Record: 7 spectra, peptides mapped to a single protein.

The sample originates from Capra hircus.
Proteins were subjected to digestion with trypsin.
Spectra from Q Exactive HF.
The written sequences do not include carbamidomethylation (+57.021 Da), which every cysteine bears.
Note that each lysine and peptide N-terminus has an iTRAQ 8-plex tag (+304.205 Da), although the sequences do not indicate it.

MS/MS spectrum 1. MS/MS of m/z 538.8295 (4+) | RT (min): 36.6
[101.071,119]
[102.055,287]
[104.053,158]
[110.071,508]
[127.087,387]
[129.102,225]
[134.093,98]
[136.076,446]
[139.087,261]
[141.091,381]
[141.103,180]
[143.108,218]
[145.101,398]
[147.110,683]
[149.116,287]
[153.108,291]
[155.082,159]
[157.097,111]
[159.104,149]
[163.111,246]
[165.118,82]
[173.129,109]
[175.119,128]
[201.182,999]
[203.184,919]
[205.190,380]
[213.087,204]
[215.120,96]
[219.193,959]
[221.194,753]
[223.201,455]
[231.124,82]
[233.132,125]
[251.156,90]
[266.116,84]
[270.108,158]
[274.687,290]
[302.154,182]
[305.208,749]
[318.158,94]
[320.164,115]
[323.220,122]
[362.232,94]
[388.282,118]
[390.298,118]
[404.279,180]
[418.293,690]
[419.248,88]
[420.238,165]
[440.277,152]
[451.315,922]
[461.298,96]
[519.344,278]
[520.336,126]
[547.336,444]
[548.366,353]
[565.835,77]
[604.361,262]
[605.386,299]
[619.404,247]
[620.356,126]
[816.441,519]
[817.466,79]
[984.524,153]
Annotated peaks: 102.06 (imm(E)), 270.11 (GPD internal), 274.69 (y2(2+)), 305.21 (cleaved tag), 390.30 (a1), 418.29 (b1), 451.32 (y1), 519.34 (y4(2+)), 547.34 (b2), 548.37 (y2), 604.36 (b3), 605.39 (y3), 619.40 (y6(2+)), 816.44 (b5), 984.52 (b7-H2O)
Peptide candidates: {"LEGPDVSLKGPK": "very strong, 99%"}

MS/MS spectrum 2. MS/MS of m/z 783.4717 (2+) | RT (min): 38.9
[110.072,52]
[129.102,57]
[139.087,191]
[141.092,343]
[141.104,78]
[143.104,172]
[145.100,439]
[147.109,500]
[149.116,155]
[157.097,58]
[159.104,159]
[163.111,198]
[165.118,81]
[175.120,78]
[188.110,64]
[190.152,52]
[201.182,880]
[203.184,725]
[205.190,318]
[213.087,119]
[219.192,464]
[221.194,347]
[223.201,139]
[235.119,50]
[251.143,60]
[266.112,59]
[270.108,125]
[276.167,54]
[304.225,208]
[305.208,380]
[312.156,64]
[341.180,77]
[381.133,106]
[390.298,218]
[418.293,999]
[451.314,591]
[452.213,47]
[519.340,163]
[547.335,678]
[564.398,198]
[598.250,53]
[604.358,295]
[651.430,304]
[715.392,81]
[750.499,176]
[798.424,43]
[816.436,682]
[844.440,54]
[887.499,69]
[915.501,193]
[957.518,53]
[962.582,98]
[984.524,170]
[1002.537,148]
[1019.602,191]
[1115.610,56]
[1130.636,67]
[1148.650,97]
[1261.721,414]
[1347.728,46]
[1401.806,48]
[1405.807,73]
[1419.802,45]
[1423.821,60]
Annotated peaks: 213.09 (PD internal), 270.11 (GPD internal), 305.21 (cleaved tag), 312.16 (PDV internal), 390.30 (a1), 418.29 (b1), 451.31 (y1), 519.34 (a2), 547.34 (b2), 564.40 (y2), 604.36 (b3), 651.43 (y3), 750.50 (y4), 798.42 (b5-H2O), 816.44 (b5), 915.50 (b6), 962.58 (y6), 984.52 (b7-H2O), 1002.54 (b7), 1019.60 (y7), 1115.61 (b8), 1130.64 (y8-H2O), 1148.65 (y8)
Peptide candidates: {"LEGPDVSLK": "very strong, 99%"}

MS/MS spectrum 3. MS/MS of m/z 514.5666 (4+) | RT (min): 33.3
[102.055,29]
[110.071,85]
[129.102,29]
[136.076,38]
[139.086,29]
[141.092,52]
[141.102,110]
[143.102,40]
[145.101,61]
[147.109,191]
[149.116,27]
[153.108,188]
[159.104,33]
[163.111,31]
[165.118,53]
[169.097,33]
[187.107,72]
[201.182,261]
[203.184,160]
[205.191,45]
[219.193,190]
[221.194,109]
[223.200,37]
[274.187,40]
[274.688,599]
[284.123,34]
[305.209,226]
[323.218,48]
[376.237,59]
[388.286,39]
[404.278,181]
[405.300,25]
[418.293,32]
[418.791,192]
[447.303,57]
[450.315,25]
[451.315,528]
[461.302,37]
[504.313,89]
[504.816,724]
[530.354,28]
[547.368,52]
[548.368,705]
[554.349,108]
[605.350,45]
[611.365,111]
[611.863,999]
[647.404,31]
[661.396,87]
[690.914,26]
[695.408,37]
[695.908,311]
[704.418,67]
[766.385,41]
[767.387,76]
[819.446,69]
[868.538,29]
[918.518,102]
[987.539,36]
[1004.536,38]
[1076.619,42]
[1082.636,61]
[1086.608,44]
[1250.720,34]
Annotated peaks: 169.10 (VS-H2O internal), 187.11 (VS internal), 274.69 (y2(2+)), 305.21 (cleaved tag), 404.28 (b1), 418.79 (b2(2+)), 447.30 (b3(2+)), 451.32 (y1), 504.82 (b4(2+)), 530.35 (y2-H2O), 548.37 (y2), 554.35 (b5(2+)), 605.35 (KGD internal), 611.86 (b6(2+)), 661.40 (b7(2+)), 695.91 (b8-H2O(2+)), 704.42 (KGDV internal)
Peptide candidates: {"VKGDVDVSVPK": "very strong, 99%"}

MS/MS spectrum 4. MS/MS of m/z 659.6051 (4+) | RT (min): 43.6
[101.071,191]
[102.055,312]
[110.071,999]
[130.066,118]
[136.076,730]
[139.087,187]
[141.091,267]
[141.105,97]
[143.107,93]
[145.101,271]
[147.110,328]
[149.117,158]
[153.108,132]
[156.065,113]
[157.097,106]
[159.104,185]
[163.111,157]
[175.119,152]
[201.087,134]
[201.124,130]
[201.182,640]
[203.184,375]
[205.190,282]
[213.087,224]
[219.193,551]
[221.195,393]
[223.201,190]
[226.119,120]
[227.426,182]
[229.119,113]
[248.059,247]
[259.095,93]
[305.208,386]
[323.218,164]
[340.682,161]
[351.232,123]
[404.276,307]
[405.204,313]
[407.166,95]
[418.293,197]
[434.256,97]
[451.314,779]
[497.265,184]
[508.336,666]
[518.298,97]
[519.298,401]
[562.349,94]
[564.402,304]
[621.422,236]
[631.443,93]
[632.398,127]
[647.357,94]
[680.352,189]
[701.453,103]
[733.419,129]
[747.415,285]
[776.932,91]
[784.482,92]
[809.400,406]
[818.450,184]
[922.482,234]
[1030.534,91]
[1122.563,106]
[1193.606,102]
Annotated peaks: 110.07 (imm(H)), 351.23 (y3(2+)), 404.28 (b1), 407.17 (HGPD internal), 451.31 (y1), 519.30 (b2), 564.40 (y2), 632.40 (b3), 647.36 (y8(2+)), 701.45 (y3), 747.42 (b4), 818.45 (b5), 1030.53 (b7)
Peptide candidates: {"VDIDAPDVNVHGPDWHLK": "very strong, 99%"}

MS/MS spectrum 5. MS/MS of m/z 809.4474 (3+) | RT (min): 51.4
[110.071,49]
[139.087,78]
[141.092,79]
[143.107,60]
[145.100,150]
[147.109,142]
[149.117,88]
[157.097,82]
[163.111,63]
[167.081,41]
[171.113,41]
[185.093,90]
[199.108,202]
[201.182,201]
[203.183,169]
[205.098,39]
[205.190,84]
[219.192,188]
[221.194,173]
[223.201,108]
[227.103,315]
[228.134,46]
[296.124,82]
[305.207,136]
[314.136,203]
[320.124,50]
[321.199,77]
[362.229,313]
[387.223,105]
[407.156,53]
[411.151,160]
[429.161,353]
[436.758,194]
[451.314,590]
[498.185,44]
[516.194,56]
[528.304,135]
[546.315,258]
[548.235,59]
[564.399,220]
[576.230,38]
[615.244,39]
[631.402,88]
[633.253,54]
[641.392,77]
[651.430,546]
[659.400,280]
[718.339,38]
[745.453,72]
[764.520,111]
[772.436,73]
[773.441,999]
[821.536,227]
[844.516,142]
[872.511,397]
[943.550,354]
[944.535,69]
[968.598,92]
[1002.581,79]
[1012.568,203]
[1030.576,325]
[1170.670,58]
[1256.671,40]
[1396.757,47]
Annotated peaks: 157.10 (PS-CO internal), 167.08 (PS-H2O internal), 171.11 (VA internal), 185.09 (PS internal), 199.11 (PE-CO internal), 205.10 (FG internal), 227.10 (PE internal), 228.13 (LN internal), 296.12 (SPE-H2O internal), 314.14 (SPE internal), 320.12 (DFG internal), 362.23 (b1), 407.16 (SDFG internal), 429.16 (PESD internal), 451.31 (y1), 528.30 (b3-H2O), 546.32 (b3), 564.40 (y2), 576.23 (PESDF internal), 631.40 (a4), 641.39 (b4-H2O), 651.43 (y3), 659.40 (b4), 764.52 (y4), 773.44 (b5), 821.54 (y5), 844.52 (a6), 872.51 (b6), 943.55 (b7), 968.60 (y6), 1002.58 (a8), 1012.57 (b8-H2O), 1030.58 (b8), 1170.67 (y8), 1256.67 (b10), 1396.76 (y10)
Peptide candidates: {"GPSLNVASPESDFGISLK": "very strong, 99%"}

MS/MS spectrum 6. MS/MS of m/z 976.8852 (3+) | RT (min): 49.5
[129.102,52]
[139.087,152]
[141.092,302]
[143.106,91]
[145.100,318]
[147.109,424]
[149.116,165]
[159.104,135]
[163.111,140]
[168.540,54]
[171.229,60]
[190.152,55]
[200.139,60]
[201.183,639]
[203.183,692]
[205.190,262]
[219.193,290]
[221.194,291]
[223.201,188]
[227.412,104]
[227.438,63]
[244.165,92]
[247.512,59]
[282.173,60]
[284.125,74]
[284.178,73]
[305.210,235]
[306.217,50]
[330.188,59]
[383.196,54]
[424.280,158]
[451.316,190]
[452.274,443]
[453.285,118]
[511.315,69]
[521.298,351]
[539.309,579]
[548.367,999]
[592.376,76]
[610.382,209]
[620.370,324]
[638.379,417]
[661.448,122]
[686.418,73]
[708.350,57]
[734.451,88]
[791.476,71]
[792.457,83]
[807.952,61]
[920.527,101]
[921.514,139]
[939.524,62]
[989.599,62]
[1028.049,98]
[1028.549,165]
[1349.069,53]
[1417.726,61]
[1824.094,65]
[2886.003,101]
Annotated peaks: 305.21 (cleaved tag), 424.28 (a1), 451.32 (y1), 452.27 (b1), 511.32 (a2), 521.30 (b2-H2O), 539.31 (b2), 548.37 (y2), 610.38 (a3), 620.37 (b3-H2O), 638.38 (b3), 661.45 (y3), 686.42 (b7(2+)), 734.45 (PGFK internal), 792.46 (b5), 807.95 (b10(2+)), 921.51 (b6-H2O), 939.52 (b6), 989.60 (y6), 1028.05 (b14(2+)), 1028.55 (b14(2+) isotope)
Peptide candidates: {"FSVPGFKGEGPEVDVNLPK": "very strong, 99%"}

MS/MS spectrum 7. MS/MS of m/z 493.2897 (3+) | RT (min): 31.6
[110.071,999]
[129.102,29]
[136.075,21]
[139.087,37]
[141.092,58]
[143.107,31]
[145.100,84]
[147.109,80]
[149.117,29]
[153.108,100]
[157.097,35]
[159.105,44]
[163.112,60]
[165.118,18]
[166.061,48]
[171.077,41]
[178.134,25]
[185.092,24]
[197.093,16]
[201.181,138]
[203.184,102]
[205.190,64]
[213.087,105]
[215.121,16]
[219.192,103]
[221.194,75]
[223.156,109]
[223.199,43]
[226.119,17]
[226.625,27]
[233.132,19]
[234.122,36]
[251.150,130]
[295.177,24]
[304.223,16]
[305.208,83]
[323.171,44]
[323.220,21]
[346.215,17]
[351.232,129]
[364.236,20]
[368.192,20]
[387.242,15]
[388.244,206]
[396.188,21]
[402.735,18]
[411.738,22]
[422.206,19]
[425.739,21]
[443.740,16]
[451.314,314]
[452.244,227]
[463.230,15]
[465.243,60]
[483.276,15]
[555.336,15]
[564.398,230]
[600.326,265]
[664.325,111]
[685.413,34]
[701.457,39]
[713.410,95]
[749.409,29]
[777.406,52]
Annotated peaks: 110.07 (imm(H)), 185.09 (PD-CO internal), 213.09 (PD internal), 223.16 (LH-CO internal), 251.15 (LH internal), 305.21 (cleaved tag), 351.23 (y3(2+)), 451.31 (y1), 452.24 (b1), 463.23 (PDLH internal), 564.40 (y2), 600.33 (b3-CH4SO), 664.33 (b3), 701.46 (y3), 713.41 (b4-CH4SO), 749.41 (a4), 777.41 (b4)
Peptide candidates: {"M[Oxidation]PDLHLK": "very strong, 99%"}

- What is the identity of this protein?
  AHNAK nucleoprotein (AHNAK, A0A452EQJ4).